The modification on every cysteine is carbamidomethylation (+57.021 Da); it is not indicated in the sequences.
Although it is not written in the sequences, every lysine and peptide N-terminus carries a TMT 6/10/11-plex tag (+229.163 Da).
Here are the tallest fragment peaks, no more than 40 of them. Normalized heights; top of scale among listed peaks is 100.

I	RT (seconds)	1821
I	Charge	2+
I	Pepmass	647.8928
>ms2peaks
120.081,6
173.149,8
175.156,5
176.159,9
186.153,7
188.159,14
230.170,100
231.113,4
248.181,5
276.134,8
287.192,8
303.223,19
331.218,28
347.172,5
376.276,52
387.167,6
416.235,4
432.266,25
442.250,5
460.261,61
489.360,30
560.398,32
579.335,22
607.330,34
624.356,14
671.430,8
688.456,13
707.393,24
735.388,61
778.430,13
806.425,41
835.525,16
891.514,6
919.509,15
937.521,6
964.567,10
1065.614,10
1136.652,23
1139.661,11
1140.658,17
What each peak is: 376.276 y1 | 489.360 y2 | 560.398 y3 | 688.456 y4 | 835.525 y5 | 964.567 y6 | 331.218 b1 | 460.261 b2 | 607.330 b3 | 735.388 b4 | 806.425 b5 | 919.509 b6 | 671.430 y4-NH3 | 442.250 b2-H2O | 303.223 a1 | 432.266 a2 | 579.335 a3 | 707.393 a4 | 778.430 a5 | 891.514 a6 | 276.134 int FQ | 347.172 int FQA | 120.081 imm(F) | 230.170 cleaved tag
Possible identities:
#1 TEFQALK	99%
Formula: C54[13C]8H101N11[15N]2O16 | Precursor error: +0.9 ppm | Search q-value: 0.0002 | Source protein: Neurabin-1 (Ppp1r9a, O35867) | Residues: 25-31 | Measured neutral mass: 1293.771 Da

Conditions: In terms of species, the sample is from Rattus norvegicus. The sample: material: whole brain. Proteins were cut into peptides with trypsin. The peptide ions were fragmented by HCD; the mass spectrometer was Orbitrap Fusion.